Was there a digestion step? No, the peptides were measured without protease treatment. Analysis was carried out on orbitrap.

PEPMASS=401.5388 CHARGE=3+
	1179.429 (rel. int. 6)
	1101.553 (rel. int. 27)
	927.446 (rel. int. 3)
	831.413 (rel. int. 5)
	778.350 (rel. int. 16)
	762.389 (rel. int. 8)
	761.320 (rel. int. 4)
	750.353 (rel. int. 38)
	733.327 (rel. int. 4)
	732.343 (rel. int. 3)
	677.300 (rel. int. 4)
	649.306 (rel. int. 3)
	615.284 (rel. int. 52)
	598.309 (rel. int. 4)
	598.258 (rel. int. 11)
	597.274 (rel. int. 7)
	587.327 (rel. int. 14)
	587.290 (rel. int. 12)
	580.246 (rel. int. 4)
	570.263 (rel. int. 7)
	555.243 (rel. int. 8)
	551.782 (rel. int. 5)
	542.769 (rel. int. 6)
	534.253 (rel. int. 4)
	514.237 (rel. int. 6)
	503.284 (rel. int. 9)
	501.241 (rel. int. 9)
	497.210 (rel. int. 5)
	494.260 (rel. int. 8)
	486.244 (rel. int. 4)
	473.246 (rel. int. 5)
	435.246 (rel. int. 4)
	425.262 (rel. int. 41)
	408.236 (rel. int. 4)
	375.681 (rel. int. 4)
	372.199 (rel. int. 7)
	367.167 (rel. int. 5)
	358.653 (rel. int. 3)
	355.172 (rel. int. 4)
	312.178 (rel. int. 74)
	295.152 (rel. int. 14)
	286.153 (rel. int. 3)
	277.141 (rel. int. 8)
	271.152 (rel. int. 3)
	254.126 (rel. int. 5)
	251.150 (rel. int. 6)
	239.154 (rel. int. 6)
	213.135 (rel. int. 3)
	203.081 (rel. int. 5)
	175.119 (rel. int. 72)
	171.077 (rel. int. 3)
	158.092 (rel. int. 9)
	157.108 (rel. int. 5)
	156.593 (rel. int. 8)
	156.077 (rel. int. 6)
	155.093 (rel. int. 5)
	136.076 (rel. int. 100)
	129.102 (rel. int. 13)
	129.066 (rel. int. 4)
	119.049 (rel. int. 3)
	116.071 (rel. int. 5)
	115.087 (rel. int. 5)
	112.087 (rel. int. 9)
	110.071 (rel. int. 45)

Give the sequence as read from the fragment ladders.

From precursor m/z 401.5388 and charge 3+, the neutral mass comes to 1201.595 Da.

y series from the C-terminal end, starting value H2O + H+ (19.018):
y1 175.119: +156.101 = R
y2 312.178: +137.059 = H
y3 425.262: +113.084 = L/I
y 831.413: +406.151 = a gap, left open
y 1101.553: +270.140 = a gap that may be N + R (this step gives no order)
End of the y ladder to MH+: 101.05 = T

b series from the N-terminal end, starting value H+ (1.007):
b 372.199: +371.192 = a gap, left open
b 501.241: +129.042 = E
b 615.284: +114.043 = N
b 778.350: +163.066 = Y
Spacing between the final b ion and MH+ minus water: 406.24 = a gap, left open

These singly charged ions give only part of the sequence: T(270.140 Da)ENYLHR. L is written for L/I.

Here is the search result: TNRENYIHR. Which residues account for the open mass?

NR weighs 270.144, for the gap of 270.140.
Whole peptide: calculated 1201.595 Da, measured 1201.595.

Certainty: very strong, 99%
What each peak is: 136.076: imm(Y) | 312.178: y2 | 175.119: y1 | 615.284: b5 | 110.071: imm(H) | 425.262: y3 | 750.353: a6 | 1101.553: y8 | 778.350: b6 | 295.152: y2-NH3 | 587.290: a5 | 598.258: b5-NH3 | 501.241: b4 | 112.087: imm(R-NH3) | 158.092: y1-NH3 | 494.260: y7(2+) | 156.593: y2(2+) | 597.274: b5-H2O | 372.199: b3 | 514.237: internal-NREN | 542.769: y8-NH3(2+) | 251.150: internal-IH | 473.246: a4 | 831.413: y6 | 157.108: y1-H2O | 355.172: b3-NH3 | 408.236: y3-NH3 | 761.320: b6-NH3 | 286.153: y4-NH3(2+) | 271.152: internal-NR | 213.135: y3(2+)